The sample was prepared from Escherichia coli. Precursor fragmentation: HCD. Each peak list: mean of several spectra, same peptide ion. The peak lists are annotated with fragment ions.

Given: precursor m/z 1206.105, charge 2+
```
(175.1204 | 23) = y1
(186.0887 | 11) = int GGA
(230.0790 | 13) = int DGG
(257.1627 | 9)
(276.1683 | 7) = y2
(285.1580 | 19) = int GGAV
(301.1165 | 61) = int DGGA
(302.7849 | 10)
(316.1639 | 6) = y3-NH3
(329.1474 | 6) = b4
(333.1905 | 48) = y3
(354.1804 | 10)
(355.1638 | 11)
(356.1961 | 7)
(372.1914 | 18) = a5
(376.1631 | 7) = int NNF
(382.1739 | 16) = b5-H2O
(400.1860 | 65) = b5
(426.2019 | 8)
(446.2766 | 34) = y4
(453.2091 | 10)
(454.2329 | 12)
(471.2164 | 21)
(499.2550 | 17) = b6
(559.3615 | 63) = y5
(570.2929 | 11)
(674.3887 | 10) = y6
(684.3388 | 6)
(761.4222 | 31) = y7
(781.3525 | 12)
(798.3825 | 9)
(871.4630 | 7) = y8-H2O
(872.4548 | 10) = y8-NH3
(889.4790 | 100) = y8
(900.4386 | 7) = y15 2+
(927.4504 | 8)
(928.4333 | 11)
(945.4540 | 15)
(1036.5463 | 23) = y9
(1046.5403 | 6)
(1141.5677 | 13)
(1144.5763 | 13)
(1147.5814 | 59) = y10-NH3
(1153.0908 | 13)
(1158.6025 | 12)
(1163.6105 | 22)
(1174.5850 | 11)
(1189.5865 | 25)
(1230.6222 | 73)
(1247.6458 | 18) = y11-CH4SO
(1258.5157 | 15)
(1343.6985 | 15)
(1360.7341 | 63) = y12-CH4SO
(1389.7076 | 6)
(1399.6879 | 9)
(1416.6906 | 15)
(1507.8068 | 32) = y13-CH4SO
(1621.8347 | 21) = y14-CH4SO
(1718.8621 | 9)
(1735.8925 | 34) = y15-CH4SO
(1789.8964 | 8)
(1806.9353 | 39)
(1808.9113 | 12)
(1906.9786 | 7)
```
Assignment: VDGGAVA(me3)NNFLM(ox)QFQSDILGTR (confidence 0.99)
Calculated mass: 2410.1951 Da
Matched intensity: 63%
Bond coverage: 13 of 21
Organism: Escherichia coli
Order not fixed by the main ion series: V1-G4, N8-Q13